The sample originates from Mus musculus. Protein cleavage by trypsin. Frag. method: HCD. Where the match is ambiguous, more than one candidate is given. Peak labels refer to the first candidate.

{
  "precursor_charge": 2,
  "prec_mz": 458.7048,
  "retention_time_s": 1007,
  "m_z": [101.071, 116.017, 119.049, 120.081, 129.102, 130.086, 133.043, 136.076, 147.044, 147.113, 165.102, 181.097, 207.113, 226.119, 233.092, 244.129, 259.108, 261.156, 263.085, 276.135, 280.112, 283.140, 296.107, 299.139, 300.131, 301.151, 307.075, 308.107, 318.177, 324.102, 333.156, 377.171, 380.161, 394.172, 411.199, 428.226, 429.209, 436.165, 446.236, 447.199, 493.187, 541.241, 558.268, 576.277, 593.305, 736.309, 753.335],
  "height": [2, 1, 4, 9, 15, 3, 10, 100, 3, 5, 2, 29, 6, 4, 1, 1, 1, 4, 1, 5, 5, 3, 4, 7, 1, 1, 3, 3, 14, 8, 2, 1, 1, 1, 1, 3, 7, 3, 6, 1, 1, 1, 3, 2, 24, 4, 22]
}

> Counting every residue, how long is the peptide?
7 amino acid residues.

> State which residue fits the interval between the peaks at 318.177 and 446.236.
Observed difference: 128.059. Matching residue: glutamine (Q). Residue mass: 128.059.

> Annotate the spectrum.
[(147.113, "y1 +K"), (261.156, "y2 +N"), (318.177, "y3 +G"), (446.236, "y4 +Q"), (593.305, "y5 +F"), (753.335, "y6 +C[Carbamidomethyl]"), (377.171, "y6(2+)"), (324.102, "b2 +YC[Carbamidomethyl]"), (129.102, "y1-H2O"), (130.086, "y1-NH3"), (244.129, "y2-NH3"), (301.151, "y3-NH3"), (428.226, "y4-H2O"), (429.209, "y4-NH3"), (576.277, "y5-NH3"), (736.309, "y6-NH3"), (296.107, "a2"), (276.135, "internal FQ"), (280.112, "internal C[Carbamidomethyl]F-CO"), (300.131, "internal QGN"), (308.107, "internal C[Carbamidomethyl]F"), (333.156, "internal FQG"), (436.165, "internal C[Carbamidomethyl]FQ"), (447.199, "internal FQGN"), (493.187, "internal C[Carbamidomethyl]FQG"), (101.071, "imm(Q)"), (120.081, "imm(F)"), (133.043, "imm(C(cam))"), (136.076, "imm(Y)")]

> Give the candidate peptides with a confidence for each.
YC[Carbamidomethyl]FQGNK
Confidence in the match: near certain

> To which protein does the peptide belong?
Hemopexin (Hpx, Q91X72), residues 198 to 204; number of other genes with the same peptide: 1.

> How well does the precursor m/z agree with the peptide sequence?
m/z (calc) = 458.7027; error = +4.5 ppm.

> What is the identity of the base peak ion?
The ion imm(Y) gives the peak at m/z 136.076; it corresponds to the immonium ion of tyrosine.